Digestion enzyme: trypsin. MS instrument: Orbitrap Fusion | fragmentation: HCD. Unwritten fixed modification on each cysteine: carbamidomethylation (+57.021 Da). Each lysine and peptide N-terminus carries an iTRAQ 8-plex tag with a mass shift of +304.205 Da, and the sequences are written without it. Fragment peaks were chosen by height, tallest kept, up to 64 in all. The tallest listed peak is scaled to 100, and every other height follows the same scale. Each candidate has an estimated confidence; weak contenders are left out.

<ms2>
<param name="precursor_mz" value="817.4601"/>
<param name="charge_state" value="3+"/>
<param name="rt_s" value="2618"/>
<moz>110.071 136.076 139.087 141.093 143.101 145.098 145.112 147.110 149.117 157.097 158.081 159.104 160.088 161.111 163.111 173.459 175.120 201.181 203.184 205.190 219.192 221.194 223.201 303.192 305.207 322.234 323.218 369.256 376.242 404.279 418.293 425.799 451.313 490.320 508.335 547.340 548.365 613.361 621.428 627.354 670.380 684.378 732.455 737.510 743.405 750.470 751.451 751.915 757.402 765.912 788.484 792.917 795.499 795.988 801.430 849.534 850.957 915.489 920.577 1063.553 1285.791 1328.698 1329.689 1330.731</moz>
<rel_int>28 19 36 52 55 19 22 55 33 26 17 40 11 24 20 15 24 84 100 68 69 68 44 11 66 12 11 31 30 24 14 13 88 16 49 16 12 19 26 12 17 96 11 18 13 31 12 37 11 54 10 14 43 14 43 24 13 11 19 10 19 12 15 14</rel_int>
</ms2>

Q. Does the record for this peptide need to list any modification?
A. Negative.

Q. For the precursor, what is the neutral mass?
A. A neutral mass of 2449.358 Da follows from (m/z − 1.00728) × 3.

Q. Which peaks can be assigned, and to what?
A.
451.31: y1+ +K
508.34: y2+ +G
621.43: y3+ +L
750.47: y4+ +E
849.53: y5+ +V
920.58: y6+ +A
737.51: b1+ +K
369.26: b1++
425.80: b2++ +L
490.32: b3++ +E
547.34: b4++ +N
627.35: b5++ +C
684.38: b6++ +N
765.91: b7++ +Y
801.43: b8++ +A
850.96: b9++ +V
915.49: b10++ +E
732.46: y4-H2O+
757.40: b7-NH3++
792.92: b8-NH3++
136.08: imm Y

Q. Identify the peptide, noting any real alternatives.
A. {"KLENCNYAVELGK": 0.95, "KIENCNYAVELGK": 0.05}
These differ only by I and L, which have the same mass.

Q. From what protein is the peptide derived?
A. Lymphocyte cytosolic protein 1 (LCP1, A0A4X1SET8), residues 505 to 517 (other genes whose proteins hold it: 18).

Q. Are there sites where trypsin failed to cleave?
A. n = 1; after K1.

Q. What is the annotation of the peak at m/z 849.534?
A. The ion y5+ gives the peak at m/z 849.534; it corresponds to the last 5 residues (VELGK), charge 1+.